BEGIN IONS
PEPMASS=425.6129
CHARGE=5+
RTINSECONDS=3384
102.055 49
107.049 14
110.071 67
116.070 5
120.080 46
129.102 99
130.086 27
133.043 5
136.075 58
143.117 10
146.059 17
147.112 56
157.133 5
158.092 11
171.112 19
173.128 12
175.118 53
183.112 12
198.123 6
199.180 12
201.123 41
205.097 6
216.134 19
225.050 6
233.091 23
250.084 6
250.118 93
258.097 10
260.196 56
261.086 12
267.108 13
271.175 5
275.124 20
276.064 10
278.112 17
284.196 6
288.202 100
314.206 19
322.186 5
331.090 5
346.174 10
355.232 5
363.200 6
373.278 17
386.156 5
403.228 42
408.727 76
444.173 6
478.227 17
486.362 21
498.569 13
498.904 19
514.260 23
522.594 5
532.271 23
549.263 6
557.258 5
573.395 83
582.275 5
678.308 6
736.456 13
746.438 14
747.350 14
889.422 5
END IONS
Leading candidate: SKFDAEVALHHEEVEDLR
Posterior probability: 99%
Also possible: none
PTMs: none; Mass error: -0.1 ppm; Share of listed intensity explained: 37%; Bond coverage: 12 of 17; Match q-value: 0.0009
Fragment ions:
288.202 → y2
110.071 → imm(H)
175.118 → y1
102.055 → imm(E)
120.080 → imm(F)
403.228 → y3
514.260 → y4-H2O
532.271 → y4
216.134 → b2
498.904 → b13+++ iso1
478.227 → b4
747.350 → b13++
498.569 → b13+++
158.092 → y1-NH3
346.174 → b3-NH3
284.196 → internal-VAL
198.123 → b2-H2O
549.263 → b5
363.200 → b3
678.308 → b6
582.275 → y9++
889.422 → y7
271.175 → y2-NH3
322.186 → internal-ALH
Likely also present: NYSLIIK, 2+, precursor 425.76. Ions: y1 147.112, y2 260.196, b2 278.112, y3 373.278, y4 486.362, y5 573.395, y6 736.456

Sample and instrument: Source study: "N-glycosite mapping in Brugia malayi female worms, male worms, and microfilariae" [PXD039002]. The biological material was derived from Brugia malayi. Conditions of this sample: material: whole worms; time: adult female; treatment: PNGase F deglycosylation in 18O water; extract: total tryptic peptides (no enrichment). Proteins were subjected to digestion with trypsin. Recorded with HCD fragmentation (instrument: Q Exactive).